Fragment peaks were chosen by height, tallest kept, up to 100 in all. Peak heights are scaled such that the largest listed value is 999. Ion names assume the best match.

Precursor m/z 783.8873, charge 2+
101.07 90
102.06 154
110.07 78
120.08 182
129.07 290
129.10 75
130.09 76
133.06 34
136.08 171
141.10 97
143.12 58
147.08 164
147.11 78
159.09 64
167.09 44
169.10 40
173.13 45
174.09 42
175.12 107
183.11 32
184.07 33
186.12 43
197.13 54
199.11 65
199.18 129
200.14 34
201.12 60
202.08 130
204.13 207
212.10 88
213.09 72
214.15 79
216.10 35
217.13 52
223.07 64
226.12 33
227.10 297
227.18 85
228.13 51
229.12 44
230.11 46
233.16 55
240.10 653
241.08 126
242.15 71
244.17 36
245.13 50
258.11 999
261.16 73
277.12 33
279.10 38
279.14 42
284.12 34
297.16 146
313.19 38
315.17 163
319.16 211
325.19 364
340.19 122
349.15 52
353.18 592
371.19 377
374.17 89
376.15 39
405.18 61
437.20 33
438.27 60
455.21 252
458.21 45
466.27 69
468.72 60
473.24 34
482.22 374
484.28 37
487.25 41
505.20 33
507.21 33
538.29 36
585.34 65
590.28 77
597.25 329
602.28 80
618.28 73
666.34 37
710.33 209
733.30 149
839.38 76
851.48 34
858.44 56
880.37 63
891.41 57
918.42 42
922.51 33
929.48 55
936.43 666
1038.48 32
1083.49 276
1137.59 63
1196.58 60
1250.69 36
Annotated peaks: y(1) = 147.11, y(2) = 319.16, y(3) = 482.22, y(4) = 597.25, y(5) = 710.33, y(6) = 839.38, y(7) = 936.43, y(7)++ = 468.72, y(8) = 1083.49, y(9) = 1196.58, b(2) = 258.11, b(3) = 371.19, b(4) = 484.28, y(1)-H2O = 129.10, y(1)-NH3 = 130.09, y(7)-H2O = 918.42, y(9)-NH3++ = 590.28, b(2)-H2O = 240.10, b(2)-NH3 = 241.08, b(3)-H2O = 353.18, b(4)-H2O = 466.27, a(1) = 102.06, a(2) = 230.11, internal PE-CO = 199.11, internal II-CO = 199.18, internal ID-CO = 201.12, internal QI-CO = 214.15, internal FP-CO = 217.13, internal PE = 227.10, internal II = 227.18, internal ID = 229.12, internal IF-CO = 233.16, internal QI = 242.15, internal FP = 245.13, internal IF = 261.16, internal DY = 279.10, internal PEI = 340.19, internal FPE = 374.17, internal PEID = 455.21, internal IFPE = 487.25, internal PEIDY = 618.28, Imm-Q = 101.07, Imm-F = 120.08, Imm-Y = 136.08
Best hit: EQIIFPEIDYD(+57.02)K
Probability: 0.75
Alternative assignments: other 0.25

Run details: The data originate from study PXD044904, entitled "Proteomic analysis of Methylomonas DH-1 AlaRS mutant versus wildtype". Biological source: Methylomonas sp. Conditions of this sample: strain: DH-1; material: cells; medium: nitrate mineral salts medium with 20% methane. Digestion protease: trypsin. For these measurements the instrument was Q Exactive Plus and fragmentation was done by HCD.